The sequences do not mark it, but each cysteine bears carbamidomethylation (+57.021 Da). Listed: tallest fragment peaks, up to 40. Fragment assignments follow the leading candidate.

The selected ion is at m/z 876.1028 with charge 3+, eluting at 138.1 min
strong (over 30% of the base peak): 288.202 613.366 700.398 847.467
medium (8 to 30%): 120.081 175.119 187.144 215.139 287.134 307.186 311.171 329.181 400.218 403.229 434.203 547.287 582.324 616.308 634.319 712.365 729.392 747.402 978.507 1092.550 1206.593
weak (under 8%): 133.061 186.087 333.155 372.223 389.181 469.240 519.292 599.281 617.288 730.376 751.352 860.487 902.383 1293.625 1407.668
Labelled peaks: 175.119 -> y1+ +R | 288.202 -> y2+ +L | 403.229 -> y3+ +D | 613.366 -> y5+ +PL | 307.186 -> y5++ | 700.398 -> y6+ +S | 847.467 -> y7+ +F | 978.507 -> y8+ +M | 1092.550 -> y9+ +N | 1206.593 -> y10+ +N | 1293.625 -> y11+ +S | 1407.668 -> y12+ +N | 215.139 -> b2+ +IT | 329.181 -> b3+ +N | 400.218 -> b4+ +A | 547.287 -> b5+ +F | 634.319 -> b6+ +S | 747.402 -> b7+ +I | 860.487 -> b8+ +I | 311.171 -> b3-H2O+ | 616.308 -> b6-H2O+ | 617.288 -> b6-NH3+ | 729.392 -> b7-H2O+ | 730.376 -> b7-NH3+ | 187.144 -> a2+ | 372.223 -> a4+ | 519.292 -> a5+ | 186.087 -> int NA | 287.134 -> int TNA | 333.155 -> int NAF | 434.203 -> int TNAF | 120.081 -> imm(F)
Potential peptides:
* ITNAFSIIETENSNNMFSPLDLR (confidence 99%)
Molecular formula: C114H180N30O39S | Explained intensity: 91% | Backbone bonds with an ion: 18 of 22 | Protein's organism: Homo sapiens | Observed mass: 2625.287 Da | Order taken from the database: I1-T2, E9-E11, P19-L20

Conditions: This one is from Homo sapiens. Sample conditions: strain: U2OS; material: cells; extract: SUMO-modified peptides enriched; method: Q Exactive HF, unfractionated; fraction: unfractionated. Protease used: trypsin. How were the ions fragmented? By HCD.